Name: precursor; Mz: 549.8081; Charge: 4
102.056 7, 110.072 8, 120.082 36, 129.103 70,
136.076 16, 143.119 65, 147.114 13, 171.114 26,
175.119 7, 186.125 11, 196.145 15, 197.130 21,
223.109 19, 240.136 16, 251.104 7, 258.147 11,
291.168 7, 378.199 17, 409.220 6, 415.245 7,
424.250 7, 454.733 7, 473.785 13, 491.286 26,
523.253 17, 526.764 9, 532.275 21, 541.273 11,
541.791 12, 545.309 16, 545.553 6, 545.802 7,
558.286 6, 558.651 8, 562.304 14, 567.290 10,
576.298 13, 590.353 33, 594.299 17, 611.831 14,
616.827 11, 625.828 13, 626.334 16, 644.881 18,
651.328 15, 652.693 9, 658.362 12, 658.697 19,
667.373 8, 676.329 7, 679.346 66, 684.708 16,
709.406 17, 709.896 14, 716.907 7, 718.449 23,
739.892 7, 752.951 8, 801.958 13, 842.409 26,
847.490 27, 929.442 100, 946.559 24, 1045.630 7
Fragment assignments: none made
Peptide call: no reliable match

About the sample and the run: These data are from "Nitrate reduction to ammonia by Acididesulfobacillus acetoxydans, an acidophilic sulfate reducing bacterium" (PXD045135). Organism: Acididesulfobacillus acetoxydans. Conditions of this sample: strain: DSM 29876; material: cells; medium: anoxic basal medium with glycerol and yeast extract; time: mid-exponential phase; treatment: sulfate as electron acceptor (20 mM sulfate). Proteins were cut into peptides with trypsin. MS instrument: Orbitrap Exploris 480 | fragmentation: HCD.